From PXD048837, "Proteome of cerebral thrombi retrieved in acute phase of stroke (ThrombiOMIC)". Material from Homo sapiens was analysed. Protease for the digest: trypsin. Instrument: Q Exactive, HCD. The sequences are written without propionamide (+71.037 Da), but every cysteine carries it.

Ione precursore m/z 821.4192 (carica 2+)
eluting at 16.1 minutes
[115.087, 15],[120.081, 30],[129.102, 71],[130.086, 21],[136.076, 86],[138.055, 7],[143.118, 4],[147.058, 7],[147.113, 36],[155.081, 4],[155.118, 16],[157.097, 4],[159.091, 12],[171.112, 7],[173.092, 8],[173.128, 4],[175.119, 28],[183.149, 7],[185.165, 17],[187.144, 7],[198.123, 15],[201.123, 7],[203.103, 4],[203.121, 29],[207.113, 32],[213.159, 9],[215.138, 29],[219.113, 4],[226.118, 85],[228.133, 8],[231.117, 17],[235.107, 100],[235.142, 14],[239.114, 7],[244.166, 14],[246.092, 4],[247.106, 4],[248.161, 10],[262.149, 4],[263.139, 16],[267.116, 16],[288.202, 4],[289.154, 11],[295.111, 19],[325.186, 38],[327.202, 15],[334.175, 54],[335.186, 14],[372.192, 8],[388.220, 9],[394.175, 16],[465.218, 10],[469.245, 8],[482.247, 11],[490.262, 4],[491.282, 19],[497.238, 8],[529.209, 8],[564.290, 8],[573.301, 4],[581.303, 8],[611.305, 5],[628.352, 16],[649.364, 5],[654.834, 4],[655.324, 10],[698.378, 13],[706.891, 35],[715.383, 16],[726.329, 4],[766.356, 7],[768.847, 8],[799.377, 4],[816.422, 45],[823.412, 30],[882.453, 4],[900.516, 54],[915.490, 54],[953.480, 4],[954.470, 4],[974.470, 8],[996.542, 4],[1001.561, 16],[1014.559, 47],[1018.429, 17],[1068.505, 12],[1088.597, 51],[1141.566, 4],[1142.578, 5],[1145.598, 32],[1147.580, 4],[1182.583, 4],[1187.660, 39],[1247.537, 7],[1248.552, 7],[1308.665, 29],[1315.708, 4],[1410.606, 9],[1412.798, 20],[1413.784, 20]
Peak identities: {"y1": 147.113, "y2": 248.161, "y5": 491.282, "y8": 816.422, "y9": 915.490, "y10": 1014.559, "y11": 1145.598, "y11^2": 573.301, "y12": 1308.665, "y12^2": 654.834, "b2": 235.107, "b3": 334.175, "b4": 497.238, "y1-H2O": 129.102, "y1-NH3": 130.086, "y10-H2O": 996.542, "a2": 207.113, "a4": 469.245, "int(AVYM)": 465.218, "Imm-Y": 136.076}
Proposed peptides:
1) YAVYMVVTSHGVSTK [99%]
Modified residues: none; Chemical formula: C74H116N18O22S; Precursor mass error: +0.4 ppm; Bond coverage: 9 of 14; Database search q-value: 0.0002; From protein: Integrin alpha-M (ITGAM, P11215); Protein positions: 923-937; Taxon: Homo sapiens; Measured neutral mass: 1640.824 Da; Order not fixed by the main ion series: Y1-A2, T8-H10, G11-S13
Further peaks fit a co-eluting peptide: KVPQVSTPTLVEVSR [z=2] - y1 175.119, y2 262.149, y4 490.262, y8 900.516, y9 1001.561, y10 1088.597, y11 1187.660